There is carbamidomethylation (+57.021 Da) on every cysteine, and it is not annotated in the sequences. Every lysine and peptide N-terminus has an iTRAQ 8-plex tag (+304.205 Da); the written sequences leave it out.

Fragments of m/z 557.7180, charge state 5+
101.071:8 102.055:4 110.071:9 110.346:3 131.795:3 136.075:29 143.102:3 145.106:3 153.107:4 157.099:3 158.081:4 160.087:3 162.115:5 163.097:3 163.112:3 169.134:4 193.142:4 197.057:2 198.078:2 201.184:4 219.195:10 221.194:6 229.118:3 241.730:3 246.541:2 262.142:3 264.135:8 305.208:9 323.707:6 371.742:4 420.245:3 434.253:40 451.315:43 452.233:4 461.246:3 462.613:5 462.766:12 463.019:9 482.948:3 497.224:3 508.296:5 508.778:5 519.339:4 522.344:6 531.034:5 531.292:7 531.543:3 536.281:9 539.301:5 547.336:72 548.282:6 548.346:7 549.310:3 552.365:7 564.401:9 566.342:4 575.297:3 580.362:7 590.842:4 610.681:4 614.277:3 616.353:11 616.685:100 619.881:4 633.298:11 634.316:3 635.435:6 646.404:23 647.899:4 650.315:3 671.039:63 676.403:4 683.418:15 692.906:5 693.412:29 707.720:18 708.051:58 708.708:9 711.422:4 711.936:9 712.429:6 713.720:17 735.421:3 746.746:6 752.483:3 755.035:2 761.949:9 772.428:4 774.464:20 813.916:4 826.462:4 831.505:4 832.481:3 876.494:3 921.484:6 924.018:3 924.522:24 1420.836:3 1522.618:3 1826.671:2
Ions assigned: y1 (451.315), y2 (580.362), y6^2+ (693.412), y6^3+ (462.613), y7^3+ (508.296), y8^2+ (826.462), y10^2+ (924.522), y10^3+ (616.685), y11^3+ (671.039), y12^3+ (713.720), y13^3+ (746.746), b1 (434.253), b2 (547.336), b3 (646.404), b4 (774.464), a2 (519.339), internal VE (229.118), imm. Q (101.071), imm. E (102.055), imm. H (110.071), imm. Y (136.075)
Leading candidate: ELVQYPVEHPEKFEK 99%
Modifications: only the fixed ones
Chemical formula: C108[13C]21H202N29[15N]3O35
Calculated monoisotopic mass: 2783.5626 Da
Source protein: Cell division cycle protein 48 (hCdc48, B5Y3R0)
Residues: 488-502
Species: Phaeodactylum tricornutum
Order not shown by the fragments: P6-V7, P10-F13

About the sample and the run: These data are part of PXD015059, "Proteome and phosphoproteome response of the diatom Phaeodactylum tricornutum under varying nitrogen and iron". Sample organism: Phaeodactylum tricornutum. Sample details: material: cells. For digestion, trypsin was used. Run on LTQ Orbitrap Velos.